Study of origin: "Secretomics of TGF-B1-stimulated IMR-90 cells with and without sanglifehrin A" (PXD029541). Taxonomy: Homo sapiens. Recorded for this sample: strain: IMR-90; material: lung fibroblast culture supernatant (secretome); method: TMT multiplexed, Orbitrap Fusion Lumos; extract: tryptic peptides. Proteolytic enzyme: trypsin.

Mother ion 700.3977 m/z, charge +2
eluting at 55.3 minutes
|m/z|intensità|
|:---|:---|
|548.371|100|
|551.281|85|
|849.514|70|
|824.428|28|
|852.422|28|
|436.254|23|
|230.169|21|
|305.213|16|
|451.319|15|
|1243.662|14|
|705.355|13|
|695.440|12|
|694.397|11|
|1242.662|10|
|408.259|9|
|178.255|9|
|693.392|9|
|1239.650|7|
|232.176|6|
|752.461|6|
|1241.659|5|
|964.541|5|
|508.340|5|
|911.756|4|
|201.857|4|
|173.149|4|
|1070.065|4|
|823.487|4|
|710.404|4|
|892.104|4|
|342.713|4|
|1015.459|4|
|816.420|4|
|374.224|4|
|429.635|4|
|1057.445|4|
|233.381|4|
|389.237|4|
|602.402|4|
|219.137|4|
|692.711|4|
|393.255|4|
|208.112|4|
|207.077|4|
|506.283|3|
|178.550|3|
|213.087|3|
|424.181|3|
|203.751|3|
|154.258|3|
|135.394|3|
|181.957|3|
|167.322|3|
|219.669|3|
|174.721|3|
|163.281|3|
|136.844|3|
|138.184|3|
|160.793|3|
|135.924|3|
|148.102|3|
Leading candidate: [TMTpro]-MDPGFPK[TMTpro]
Reliability: 0.99
Formula: C52[13C]14H104N10[15N]4O16S
Calculated monoisotopic mass: 1398.7827 Da
Share of listed intensity explained: 64%
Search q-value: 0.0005
From protein: 72 kDa type IV collagenase (MMP2, P08253)
Protein positions: 598-604
Residues whose order the peaks leave open: none
Annotation: 548.37 y2 | 551.28 b2 | 849.51 y5 | 824.43 a5 | 852.42 b5 | 436.25 b1 | 305.21 whole tag | 451.32 y1 | 705.36 b4 | 695.44 y3 | 408.26 a1 | 752.46 y4 | 964.54 y6 | 213.09 int DP